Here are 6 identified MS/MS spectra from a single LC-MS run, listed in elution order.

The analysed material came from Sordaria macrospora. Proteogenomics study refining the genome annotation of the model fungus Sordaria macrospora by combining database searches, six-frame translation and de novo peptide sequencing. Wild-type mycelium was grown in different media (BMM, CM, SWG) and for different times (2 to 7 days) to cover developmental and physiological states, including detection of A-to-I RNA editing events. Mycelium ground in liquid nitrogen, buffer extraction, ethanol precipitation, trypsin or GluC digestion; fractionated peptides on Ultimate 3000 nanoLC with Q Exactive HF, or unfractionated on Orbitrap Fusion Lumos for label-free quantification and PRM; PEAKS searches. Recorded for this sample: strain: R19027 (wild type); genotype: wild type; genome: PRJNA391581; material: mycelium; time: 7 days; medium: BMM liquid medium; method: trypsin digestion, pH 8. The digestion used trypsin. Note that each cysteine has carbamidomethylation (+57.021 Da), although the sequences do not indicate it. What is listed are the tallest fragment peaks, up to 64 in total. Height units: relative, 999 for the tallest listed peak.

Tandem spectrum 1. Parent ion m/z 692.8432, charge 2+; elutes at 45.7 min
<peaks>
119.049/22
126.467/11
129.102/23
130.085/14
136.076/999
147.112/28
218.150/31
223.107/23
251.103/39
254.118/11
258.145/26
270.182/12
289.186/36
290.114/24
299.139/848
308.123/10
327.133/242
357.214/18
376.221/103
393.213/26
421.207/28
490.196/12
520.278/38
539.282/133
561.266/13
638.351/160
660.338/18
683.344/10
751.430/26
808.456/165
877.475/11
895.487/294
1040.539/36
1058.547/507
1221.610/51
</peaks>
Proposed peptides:
1) YYYSGIVYSAAK (0.99)
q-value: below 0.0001
From protein: dTMP kinase (SMACR_09145, A0A8S8ZU03)
Fragment ions:
<peaks>
119.049/22 "unknown"
126.467/11 "unknown"
129.102/23 "y1-H2O"
130.085/14 "y1-NH3"
136.076/999 "imm Y"
147.112/28 "y1"
218.150/31 "y2"
223.107/23 "int YS-CO"
251.103/39 "int YS"
254.118/11 "unknown"
258.145/26 "int SGI"
270.182/12 "int GIV"
289.186/36 "y3"
290.114/24 "int YSG-H2O"
299.139/848 "a2"
308.123/10 "int YSG"
327.133/242 "b2"
357.214/18 "int SGIV"
376.221/103 "y4"
393.213/26 "unknown"
421.207/28 "int YSGI"
490.196/12 "b3"
520.278/38 "unknown"
539.282/133 "y5"
561.266/13 "unknown"
638.351/160 "y6"
660.338/18 "unknown"
683.344/10 "unknown"
751.430/26 "y7"
808.456/165 "y8"
877.475/11 "y9-H2O"
895.487/294 "y9"
1040.539/36 "y10-H2O"
1058.547/507 "y10"
1221.610/51 "y11"
</peaks>

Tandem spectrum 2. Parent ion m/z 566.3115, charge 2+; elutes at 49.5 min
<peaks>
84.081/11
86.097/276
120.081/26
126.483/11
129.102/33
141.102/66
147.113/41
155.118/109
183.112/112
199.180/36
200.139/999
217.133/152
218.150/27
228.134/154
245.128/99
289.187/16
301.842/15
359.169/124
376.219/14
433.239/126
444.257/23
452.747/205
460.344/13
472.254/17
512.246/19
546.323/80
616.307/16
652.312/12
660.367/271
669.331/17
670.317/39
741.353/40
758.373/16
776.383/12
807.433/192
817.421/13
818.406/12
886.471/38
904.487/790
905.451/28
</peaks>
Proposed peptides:
1) NIPFNLGSAAK (0.99)
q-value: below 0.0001
From protein: WSC domain-containing protein (SMACR_04850, A0A8S8ZXU5)
Fragment ions:
<peaks>
84.081/11 "imm K-NH3"
86.097/276 "imm L/I"
120.081/26 "imm F"
126.483/11 "unknown"
129.102/33 "y1-H2O"
141.102/66 "unknown"
147.113/41 "y1"
155.118/109 "unknown"
183.112/112 "unknown"
199.180/36 "unknown"
200.139/999 "a2"
217.133/152 "int PF-CO"
218.150/27 "y2"
228.134/154 "b2"
245.128/99 "int PF"
289.187/16 "y3"
301.842/15 "unknown"
359.169/124 "int PFN"
376.219/14 "y4"
433.239/126 "y5"
444.257/23 "a4"
452.747/205 "y9++"
460.344/13 "unknown"
472.254/17 "b4"
512.246/19 "unknown"
546.323/80 "y6"
616.307/16 "int PFNLGS"
652.312/12 "unknown"
660.367/271 "y7"
669.331/17 "unknown"
670.317/39 "unknown"
741.353/40 "unknown"
758.373/16 "unknown"
776.383/12 "unknown"
807.433/192 "y8"
817.421/13 "unknown"
818.406/12 "unknown"
886.471/38 "y9-H2O"
904.487/790 "y9"
905.451/28 "unknown"
</peaks>

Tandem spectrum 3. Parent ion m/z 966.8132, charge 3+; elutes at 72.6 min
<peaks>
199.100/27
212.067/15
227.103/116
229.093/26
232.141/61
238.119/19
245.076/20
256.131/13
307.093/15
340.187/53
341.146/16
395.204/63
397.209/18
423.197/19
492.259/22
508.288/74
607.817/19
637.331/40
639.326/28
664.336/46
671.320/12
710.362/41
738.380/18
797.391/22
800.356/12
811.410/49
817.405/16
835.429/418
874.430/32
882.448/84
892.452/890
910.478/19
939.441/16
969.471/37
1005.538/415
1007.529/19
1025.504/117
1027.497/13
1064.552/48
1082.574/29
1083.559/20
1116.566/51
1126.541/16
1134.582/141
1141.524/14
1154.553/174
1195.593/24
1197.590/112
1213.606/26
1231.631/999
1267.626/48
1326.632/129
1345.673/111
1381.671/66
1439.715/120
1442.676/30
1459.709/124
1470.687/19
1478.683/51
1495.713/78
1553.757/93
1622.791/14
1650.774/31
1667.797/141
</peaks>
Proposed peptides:
1) TAPSAVHFASLDEINNPELGPTELYGR (0.99)
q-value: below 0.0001
From protein: Uncharacterized protein (SMACR_03183, A0A8S8ZYU0)
Fragment ions:
<peaks>
199.100/27 "unknown"
212.067/15 "unknown"
227.103/116 "int PE"
229.093/26 "int NN"
232.141/61 "y2"
238.119/19 "int APS-H2O"
245.076/20 "int DE"
256.131/13 "int APS"
307.093/15 "unknown"
340.187/53 "int PEL"
341.146/16 "int NPE"
395.204/63 "y3"
397.209/18 "int PELG"
423.197/19 "unknown"
492.259/22 "int PSAVH"
508.288/74 "y4"
607.817/19 "unknown"
637.331/40 "y5"
639.326/28 "int PSAVHF"
664.336/46 "b7"
671.320/12 "unknown"
710.362/41 "unknown"
738.380/18 "y6"
797.391/22 "unknown"
800.356/12 "unknown"
811.410/49 "b8"
817.405/16 "unknown"
835.429/418 "y7"
874.430/32 "unknown"
882.448/84 "b9"
892.452/890 "y8"
910.478/19 "unknown"
939.441/16 "unknown"
969.471/37 "b10"
1005.538/415 "y9"
1007.529/19 "unknown"
1025.504/117 "unknown"
1027.497/13 "unknown"
1064.552/48 "b11-H2O"
1082.574/29 "unknown"
1083.559/20 "unknown"
1116.566/51 "y10-H2O"
1126.541/16 "unknown"
1134.582/141 "y10"
1141.524/14 "unknown"
1154.553/174 "unknown"
1195.593/24 "unknown"
1197.590/112 "b12"
1213.606/26 "unknown"
1231.631/999 "y11"
1267.626/48 "unknown"
1326.632/129 "b13"
1345.673/111 "y12"
1381.671/66 "unknown"
1439.715/120 "b14"
1442.676/30 "unknown"
1459.709/124 "y13"
1470.687/19 "unknown"
1478.683/51 "unknown"
1495.713/78 "unknown"
1553.757/93 "b15"
1622.791/14 "unknown"
1650.774/31 "b16-NH3"
1667.797/141 "b16"
</peaks>

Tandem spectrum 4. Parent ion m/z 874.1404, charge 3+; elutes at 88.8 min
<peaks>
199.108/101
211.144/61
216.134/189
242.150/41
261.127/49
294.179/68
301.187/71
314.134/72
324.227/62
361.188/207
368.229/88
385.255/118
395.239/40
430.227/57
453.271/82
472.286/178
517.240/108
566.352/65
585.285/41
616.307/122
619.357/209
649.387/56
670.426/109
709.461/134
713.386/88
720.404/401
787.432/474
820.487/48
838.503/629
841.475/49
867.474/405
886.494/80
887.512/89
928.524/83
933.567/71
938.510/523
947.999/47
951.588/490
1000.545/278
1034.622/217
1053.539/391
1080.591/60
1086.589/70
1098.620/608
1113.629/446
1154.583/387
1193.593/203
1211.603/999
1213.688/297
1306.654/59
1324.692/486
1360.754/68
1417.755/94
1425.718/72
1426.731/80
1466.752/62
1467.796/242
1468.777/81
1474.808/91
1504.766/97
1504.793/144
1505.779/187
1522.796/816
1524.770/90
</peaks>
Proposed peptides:
1) GLSKPLLELM(+15.99)PTLGTDAFTFSPIR (0.99)
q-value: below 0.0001
From protein: Thiazole biosynthetic enzyme (SMACR_06409, A0A8S8ZIK3)
Fragment ions:
<peaks>
199.108/101 "int PT"
211.144/61 "int PL"
216.134/189 "int SK"
242.150/41 "b5++"
261.127/49 "int LM(+15.99)"
294.179/68 "unknown"
301.187/71 "unknown"
314.134/72 "unknown"
324.227/62 "int PLL"
361.188/207 "unknown"
368.229/88 "b4-H2O"
385.255/118 "y3"
395.239/40 "unknown"
430.227/57 "unknown"
453.271/82 "int PLLE"
472.286/178 "y4"
517.240/108 "unknown"
566.352/65 "int PLLEL"
585.285/41 "int PTLGTD"
616.307/122 "unknown"
619.357/209 "y5"
649.387/56 "unknown"
670.426/109 "unknown"
709.461/134 "b7"
713.386/88 "int PLLELM(+15.99)"
720.404/401 "y6"
787.432/474 "unknown"
820.487/48 "b8-H2O"
838.503/629 "b8"
841.475/49 "unknown"
867.474/405 "y7"
886.494/80 "unknown"
887.512/89 "unknown"
928.524/83 "unknown"
933.567/71 "unknown"
938.510/523 "y8"
947.999/47 "unknown"
951.588/490 "b9"
1000.545/278 "unknown"
1034.622/217 "b10-CH4SO"
1053.539/391 "y9"
1080.591/60 "unknown"
1086.589/70 "unknown"
1098.620/608 "b10"
1113.629/446 "unknown"
1154.583/387 "y10"
1193.593/203 "y11-H2O"
1211.603/999 "y11"
1213.688/297 "unknown"
1306.654/59 "unknown"
1324.692/486 "y12"
1360.754/68 "unknown"
1417.755/94 "unknown"
1425.718/72 "unknown"
1426.731/80 "unknown"
1466.752/62 "unknown"
1467.796/242 "unknown"
1468.777/81 "unknown"
1474.808/91 "unknown"
1504.766/97 "y14-H2O"
1504.793/144 "unknown"
1505.779/187 "unknown"
1522.796/816 "y14"
1524.770/90 "unknown"
</peaks>

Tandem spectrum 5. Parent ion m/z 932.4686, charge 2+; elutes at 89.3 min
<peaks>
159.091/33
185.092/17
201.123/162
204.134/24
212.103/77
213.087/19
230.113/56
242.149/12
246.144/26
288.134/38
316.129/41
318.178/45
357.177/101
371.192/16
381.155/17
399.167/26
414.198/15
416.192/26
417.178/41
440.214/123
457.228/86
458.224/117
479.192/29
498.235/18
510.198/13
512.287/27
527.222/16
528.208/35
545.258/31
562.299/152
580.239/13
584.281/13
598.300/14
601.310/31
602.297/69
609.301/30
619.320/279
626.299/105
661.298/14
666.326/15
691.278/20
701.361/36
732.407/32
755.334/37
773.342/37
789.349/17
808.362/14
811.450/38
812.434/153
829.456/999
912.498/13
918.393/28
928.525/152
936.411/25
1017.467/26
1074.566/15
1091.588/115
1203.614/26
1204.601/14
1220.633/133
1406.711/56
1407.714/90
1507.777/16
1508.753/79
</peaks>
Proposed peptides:
1) DIQTWEYVPLGPFNGK (0.99)
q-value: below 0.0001
From protein: Fumarylacetoacetase (SMACR_03257, A0A8S9A425)
Fragment ions:
<peaks>
159.091/33 "imm W"
185.092/17 "unknown"
201.123/162 "a2"
204.134/24 "y2"
212.103/77 "int QT-H2O"
213.087/19 "unknown"
230.113/56 "int QT"
242.149/12 "int IQ"
246.144/26 "unknown"
288.134/38 "int TW"
316.129/41 "int WE"
318.178/45 "y3"
357.177/101 "b3"
371.192/16 "unknown"
381.155/17 "unknown"
399.167/26 "int TWE-H2O"
414.198/15 "unknown"
416.192/26 "int QTW"
417.178/41 "int TWE"
440.214/123 "b4-H2O"
457.228/86 "unknown"
458.224/117 "b4"
479.192/29 "int WEY"
498.235/18 "unknown"
510.198/13 "unknown"
512.287/27 "int PLGPF"
527.222/16 "unknown"
528.208/35 "unknown"
545.258/31 "unknown"
562.299/152 "y5"
580.239/13 "int TWEY"
584.281/13 "unknown"
598.300/14 "unknown"
601.310/31 "unknown"
602.297/69 "y6-NH3"
609.301/30 "unknown"
619.320/279 "y6"
626.299/105 "b5-H2O"
661.298/14 "unknown"
666.326/15 "unknown"
691.278/20 "unknown"
701.361/36 "unknown"
732.407/32 "y7"
755.334/37 "b6-H2O"
773.342/37 "b6"
789.349/17 "unknown"
808.362/14 "unknown"
811.450/38 "unknown"
812.434/153 "y8-NH3"
829.456/999 "y8"
912.498/13 "unknown"
918.393/28 "b7-H2O"
928.525/152 "y9"
936.411/25 "b7"
1017.467/26 "b8-H2O"
1074.566/15 "y10-NH3"
1091.588/115 "y10"
1203.614/26 "y11-NH3"
1204.601/14 "unknown"
1220.633/133 "y11"
1406.711/56 "y12"
1407.714/90 "y12 isotope"
1507.777/16 "unknown"
1508.753/79 "unknown"
</peaks>

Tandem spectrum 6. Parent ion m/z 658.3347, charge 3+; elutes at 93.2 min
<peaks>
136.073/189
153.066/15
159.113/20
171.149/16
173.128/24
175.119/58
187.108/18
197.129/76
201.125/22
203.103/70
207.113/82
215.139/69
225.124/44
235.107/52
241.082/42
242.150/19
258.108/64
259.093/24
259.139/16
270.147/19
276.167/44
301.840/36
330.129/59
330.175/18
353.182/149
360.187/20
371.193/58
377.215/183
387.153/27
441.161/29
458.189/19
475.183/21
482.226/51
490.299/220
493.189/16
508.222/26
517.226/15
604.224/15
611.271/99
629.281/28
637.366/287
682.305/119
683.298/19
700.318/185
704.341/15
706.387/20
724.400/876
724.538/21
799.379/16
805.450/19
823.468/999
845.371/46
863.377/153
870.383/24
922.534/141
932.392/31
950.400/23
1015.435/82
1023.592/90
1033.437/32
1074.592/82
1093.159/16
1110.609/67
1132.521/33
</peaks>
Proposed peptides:
1) ELQEEAYSTVVSFLTTR (0.99)
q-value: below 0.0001
From protein: F1-ATP synthase assembly protein (SMACR_01354, A0A8S8ZXD7)
Fragment ions:
<peaks>
136.073/189 "unknown"
153.066/15 "unknown"
159.113/20 "int VS-CO"
171.149/16 "unknown"
173.128/24 "int TV-CO"
175.119/58 "y1"
187.108/18 "int VS"
197.129/76 "unknown"
201.125/22 "int TV"
203.103/70 "int TT"
207.113/82 "int AY-CO"
215.139/69 "a2"
225.124/44 "b2-H2O"
235.107/52 "int AY"
241.082/42 "int EE-H2O"
242.150/19 "int LQ"
258.108/64 "int QE"
259.093/24 "int EE"
259.139/16 "y2-NH3"
270.147/19 "unknown"
276.167/44 "y2"
301.840/36 "unknown"
330.129/59 "int EEA"
330.175/18 "unknown"
353.182/149 "b3-H2O"
360.187/20 "y3-NH3"
371.193/58 "b3"
377.215/183 "y3"
387.153/27 "int QEE"
441.161/29 "unknown"
458.189/19 "int QEEA"
475.183/21 "unknown"
482.226/51 "b4-H2O"
490.299/220 "y4"
493.189/16 "unknown"
508.222/26 "unknown"
517.226/15 "unknown"
604.224/15 "unknown"
611.271/99 "b5-H2O"
629.281/28 "b5"
637.366/287 "y5"
682.305/119 "b6-H2O"
683.298/19 "b6-NH3"
700.318/185 "b6"
704.341/15 "unknown"
706.387/20 "y6-H2O"
724.400/876 "y6"
724.538/21 "unknown"
799.379/16 "unknown"
805.450/19 "y7-H2O"
823.468/999 "y7"
845.371/46 "b7-H2O"
863.377/153 "b7"
870.383/24 "unknown"
922.534/141 "y8"
932.392/31 "b8-H2O"
950.400/23 "b8"
1015.435/82 "unknown"
1023.592/90 "y9"
1033.437/32 "b9-H2O"
1074.592/82 "unknown"
1093.159/16 "unknown"
1110.609/67 "y10"
1132.521/33 "b10-H2O"
</peaks>